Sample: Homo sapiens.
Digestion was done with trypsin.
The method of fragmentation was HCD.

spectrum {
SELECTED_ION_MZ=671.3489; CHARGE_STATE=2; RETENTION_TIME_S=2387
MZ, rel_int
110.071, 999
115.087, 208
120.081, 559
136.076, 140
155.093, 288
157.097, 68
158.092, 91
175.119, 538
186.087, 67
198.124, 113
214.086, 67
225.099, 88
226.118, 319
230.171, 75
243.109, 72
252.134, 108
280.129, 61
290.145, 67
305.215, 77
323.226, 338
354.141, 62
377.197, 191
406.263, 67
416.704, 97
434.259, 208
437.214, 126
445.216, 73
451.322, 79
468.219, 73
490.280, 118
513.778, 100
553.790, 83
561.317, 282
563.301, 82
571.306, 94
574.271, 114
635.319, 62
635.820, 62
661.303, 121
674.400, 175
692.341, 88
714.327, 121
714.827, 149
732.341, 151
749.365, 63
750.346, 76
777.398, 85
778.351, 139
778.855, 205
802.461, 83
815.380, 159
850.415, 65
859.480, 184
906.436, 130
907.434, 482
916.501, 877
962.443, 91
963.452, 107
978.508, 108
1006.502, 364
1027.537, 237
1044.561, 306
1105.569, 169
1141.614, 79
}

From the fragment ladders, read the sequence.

The precursor ion at m/z 671.3489 carries charge 2+, so its neutral mass is 1340.683 Da.

Series: y; read from: C-terminus; start: water plus a proton (19.018):
y1 175.119: +156.101 = R
y3 377.197: +202.078 = a gap that fits A + M, or D + S, or T + T (order open)
y4 490.280: +113.083 = L/I
y5 561.317: +71.037 = A
y6 674.400: +113.083 = L/I
y7 802.461: +128.061 = Q
y8 859.480: +57.019 = G
y9 916.501: +57.021 = G
y10 1044.561: +128.060 = Q
y11 1141.614: +97.053 = P
Gap from the last y ion to MH+: 200.08 = a gap that fits A + E (order open)

Result: <200.08>PQGGQLAL<202.078>R, incomplete where a mass is shown. Leu and Ile weigh the same, so both are written L.

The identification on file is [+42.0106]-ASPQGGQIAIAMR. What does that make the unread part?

200.08 Da is [+42.0106]-AS, whose residues add up to 200.080.
202.078 Da is AM, whose residues add up to 202.078.
Whole peptide: calculated 1340.687 Da, measured 1340.683.

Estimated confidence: high, 99%
Explained peaks:
mz,ion
158.092,y(1)-NH3
175.119,y(1)
243.109,internal QGG
280.129,b(3)-H2O
377.197,y(3)
468.219,internal PQGGQ
490.280,y(4)
561.317,y(5)
571.306,y(11)(2+)
674.400,y(6)
802.461,y(7)
859.480,y(8)
916.501,y(9)
1027.537,y(10)-NH3
1044.561,y(10)
1141.614,y(11)